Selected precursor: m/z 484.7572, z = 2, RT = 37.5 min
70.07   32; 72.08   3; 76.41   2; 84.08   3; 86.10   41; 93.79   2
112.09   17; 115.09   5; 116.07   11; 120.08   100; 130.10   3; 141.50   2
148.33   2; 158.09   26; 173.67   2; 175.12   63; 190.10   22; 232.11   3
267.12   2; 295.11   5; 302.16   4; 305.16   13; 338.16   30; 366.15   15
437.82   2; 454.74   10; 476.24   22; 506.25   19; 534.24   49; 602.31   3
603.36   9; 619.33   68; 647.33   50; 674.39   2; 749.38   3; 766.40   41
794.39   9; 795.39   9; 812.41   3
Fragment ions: 175.12: y1 +R | 603.36: y5 | 674.39: y6 +A | 295.11: b3 +(carb)-HGG | 366.15: b4 +A | 232.11: b5++ +P | 647.33: b7 +LA | 794.39: b8 +F | 158.09: y1-NH3 | 305.16: y2-NH3 | 267.12: a3 | 338.16: a4 | 619.33: a7 | 766.40: a8 | 476.24: precursor-NH3++ | 70.07: immonium P | 86.10: immonium L/I | 112.09: immonium R-NH3 | 120.08: immonium F
Hits:
* (carb)-HGGAPLAFR: 0.85
Modifications: carbamylation on the N-terminus
Elemental formula: C43H65N15O11
Calculated monoisotopic mass: 967.4988 Da
Precursor mass error: +1.1 ppm
Bonds covered: 5 of 8
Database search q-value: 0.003

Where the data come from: Proteins were cut into peptides with trypsin. Fragment spectra were generated by HCD and measured on Q Exactive HF.